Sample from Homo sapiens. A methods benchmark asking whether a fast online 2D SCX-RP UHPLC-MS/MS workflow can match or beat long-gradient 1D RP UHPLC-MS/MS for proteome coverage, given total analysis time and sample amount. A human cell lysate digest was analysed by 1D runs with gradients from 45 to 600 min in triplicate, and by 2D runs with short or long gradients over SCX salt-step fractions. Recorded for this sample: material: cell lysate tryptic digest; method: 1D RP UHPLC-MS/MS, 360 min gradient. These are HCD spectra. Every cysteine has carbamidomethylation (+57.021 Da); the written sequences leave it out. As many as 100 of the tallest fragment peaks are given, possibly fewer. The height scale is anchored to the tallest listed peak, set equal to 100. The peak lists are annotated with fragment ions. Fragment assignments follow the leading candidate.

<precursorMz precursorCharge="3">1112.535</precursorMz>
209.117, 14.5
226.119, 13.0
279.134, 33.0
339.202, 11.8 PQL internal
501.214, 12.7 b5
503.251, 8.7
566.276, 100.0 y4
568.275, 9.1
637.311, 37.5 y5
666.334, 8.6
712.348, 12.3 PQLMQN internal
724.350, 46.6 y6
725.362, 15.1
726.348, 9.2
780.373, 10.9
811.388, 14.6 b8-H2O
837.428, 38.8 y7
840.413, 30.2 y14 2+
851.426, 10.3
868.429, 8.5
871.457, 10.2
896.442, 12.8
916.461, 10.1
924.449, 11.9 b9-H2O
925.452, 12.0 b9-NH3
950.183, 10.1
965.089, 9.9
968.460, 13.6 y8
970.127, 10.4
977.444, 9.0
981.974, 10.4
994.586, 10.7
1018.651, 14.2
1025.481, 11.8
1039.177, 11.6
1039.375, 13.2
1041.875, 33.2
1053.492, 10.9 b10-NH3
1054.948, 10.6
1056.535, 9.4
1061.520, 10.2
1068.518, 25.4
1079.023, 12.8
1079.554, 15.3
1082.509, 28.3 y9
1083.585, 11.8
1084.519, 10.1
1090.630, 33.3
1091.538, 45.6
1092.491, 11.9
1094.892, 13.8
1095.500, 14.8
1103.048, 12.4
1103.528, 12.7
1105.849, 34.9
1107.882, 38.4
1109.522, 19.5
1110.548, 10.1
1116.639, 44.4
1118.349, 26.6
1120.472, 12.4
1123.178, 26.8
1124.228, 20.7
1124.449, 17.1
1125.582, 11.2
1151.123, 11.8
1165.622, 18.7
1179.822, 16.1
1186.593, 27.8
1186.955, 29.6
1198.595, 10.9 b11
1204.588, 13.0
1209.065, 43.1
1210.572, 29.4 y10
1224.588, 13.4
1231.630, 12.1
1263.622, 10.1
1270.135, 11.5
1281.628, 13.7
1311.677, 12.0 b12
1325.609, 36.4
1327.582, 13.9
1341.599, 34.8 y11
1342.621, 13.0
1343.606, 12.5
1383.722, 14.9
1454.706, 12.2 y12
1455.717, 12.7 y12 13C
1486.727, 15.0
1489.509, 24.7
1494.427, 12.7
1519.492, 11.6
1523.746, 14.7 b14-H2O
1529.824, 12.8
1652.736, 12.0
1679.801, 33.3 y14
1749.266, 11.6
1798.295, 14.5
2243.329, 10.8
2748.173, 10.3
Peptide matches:
1) NTPGMQSLLQQITEN(deam)PQLMQNMLSAPYMR: possible, 60%
2) NTPGMQSLLQQITENPQLMQNMLSAPYMR selected as M+1: unlikely, 30%
The 1 Da shift has two readings: isotope or deamidation.
Taxon: Homo sapiens